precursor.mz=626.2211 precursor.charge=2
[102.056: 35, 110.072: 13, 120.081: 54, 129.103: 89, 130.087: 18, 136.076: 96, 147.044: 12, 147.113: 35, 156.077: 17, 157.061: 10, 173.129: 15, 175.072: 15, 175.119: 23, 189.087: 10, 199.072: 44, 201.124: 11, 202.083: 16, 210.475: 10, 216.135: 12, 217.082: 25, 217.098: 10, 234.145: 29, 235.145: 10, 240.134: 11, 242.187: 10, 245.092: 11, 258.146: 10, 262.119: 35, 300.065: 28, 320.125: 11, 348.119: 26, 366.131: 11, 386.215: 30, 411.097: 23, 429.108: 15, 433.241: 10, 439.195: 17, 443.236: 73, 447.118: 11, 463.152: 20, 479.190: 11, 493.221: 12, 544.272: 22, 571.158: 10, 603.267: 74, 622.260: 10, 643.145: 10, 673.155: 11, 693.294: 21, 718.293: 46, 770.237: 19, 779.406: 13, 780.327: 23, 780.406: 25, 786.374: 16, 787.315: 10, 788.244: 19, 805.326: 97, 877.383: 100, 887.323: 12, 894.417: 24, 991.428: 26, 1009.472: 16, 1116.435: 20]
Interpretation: C(+39.99)SSESDC(+57.02)GPNR, 70%
Marked peaks:
175.119  y1
386.215  y3
443.236  y4
603.267  y5
718.293  y6
805.326  y7
447.118  b4
787.315  y7-H2O
300.065  b3-H2O
429.108  b4-H2O
102.056  Imm-E

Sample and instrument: Organism of origin: Actinia fragacea. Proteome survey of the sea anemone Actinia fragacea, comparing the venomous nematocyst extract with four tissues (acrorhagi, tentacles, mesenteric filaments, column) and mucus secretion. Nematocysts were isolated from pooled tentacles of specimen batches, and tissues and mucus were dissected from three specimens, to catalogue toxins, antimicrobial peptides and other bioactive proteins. Sample conditions: extract: SDT buffer protein extract, trypsin digest. Cleavage enzyme: trypsin. Acquisition details: instrument Q Exactive HF, fragmentation HCD.